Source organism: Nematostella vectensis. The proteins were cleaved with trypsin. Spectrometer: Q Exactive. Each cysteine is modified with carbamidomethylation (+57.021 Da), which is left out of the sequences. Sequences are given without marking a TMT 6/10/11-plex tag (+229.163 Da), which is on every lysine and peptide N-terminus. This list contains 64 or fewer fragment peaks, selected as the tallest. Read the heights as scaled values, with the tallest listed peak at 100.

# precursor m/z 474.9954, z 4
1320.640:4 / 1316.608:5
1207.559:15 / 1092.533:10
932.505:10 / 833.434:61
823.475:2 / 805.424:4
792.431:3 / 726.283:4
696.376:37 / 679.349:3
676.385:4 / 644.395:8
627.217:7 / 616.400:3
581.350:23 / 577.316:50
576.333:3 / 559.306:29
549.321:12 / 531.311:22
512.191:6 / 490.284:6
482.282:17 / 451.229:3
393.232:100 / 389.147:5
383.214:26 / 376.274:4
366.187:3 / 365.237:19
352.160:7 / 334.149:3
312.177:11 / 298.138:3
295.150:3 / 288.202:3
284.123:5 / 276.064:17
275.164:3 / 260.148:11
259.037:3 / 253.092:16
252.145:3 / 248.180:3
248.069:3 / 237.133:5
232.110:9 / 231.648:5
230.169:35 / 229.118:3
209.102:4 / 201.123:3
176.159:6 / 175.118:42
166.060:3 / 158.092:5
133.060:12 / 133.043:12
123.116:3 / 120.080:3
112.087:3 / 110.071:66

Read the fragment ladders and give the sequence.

Neutral mass 1895.952 Da (precursor m/z 474.9954, 4+).

The y series goes from the C-terminus, and its starting value is water plus a proton (19.018):
y1 175.118: +156.100 = R
y2 312.177: +137.059 = H
y3 383.214: +71.037 = A
y4 482.282: +99.068 = V
y5 581.350: +99.068 = V
y6 696.376: +115.026 = D
y7 833.434: +137.058 = H
y8 932.505: +99.071 = V
y9 1092.533: +160.028 = C(+57.02)
y10 1207.559: +115.026 = D
y11 1320.640: +113.081 = L/I
Subtract the last y ion from the whole peptide (MH+): 576.32 = an unassigned stretch

Beginning at a proton (1.007), read the b ions from the N-terminus:
b1 393.232: +392.225 = Y with the terminal +229.16
b2 490.284: +97.052 = P
b3 577.316: +87.032 = S
b5 805.424: +228.108 = possibly D + L/I, or E + V, or M + P
b ion 1316.608: +511.184 = an unassigned stretch

It matches YPSLDCVHDVVAHR, which is 1895.952 Da by calculation. The mass differences alone cannot distinguish L from I.

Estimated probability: 0.99
Peak labels:
ion	m/z
y1	175.118
y2	312.177
y3	383.214
y4	482.282
y5	581.350
y6	696.376
y7	833.434
y8	932.505
y9	1092.533
y10	1207.559
y11	1320.640
b1	393.232
b2	490.284
b3	577.316
b5	805.424
b9	1316.608
y1-NH3	158.092
y2-NH3	295.150
y3-NH3	366.187
y6-NH3	679.349
b3-H2O	559.306
a1	365.237
a3	549.321
int(SL)	201.123
int(AH)	209.102
int(LD)	229.118
int(VH)	237.133
int(DC-CO)	248.069
int(HD)	253.092
int(DC)	276.064
int(VHD)	352.160
int(LDC)	389.147
int(VHDV)	451.229
int(DCVH)	512.191
imm(H)	110.071
imm(R-NH3)	112.087
imm(C(cam))	133.043
intact tag	230.169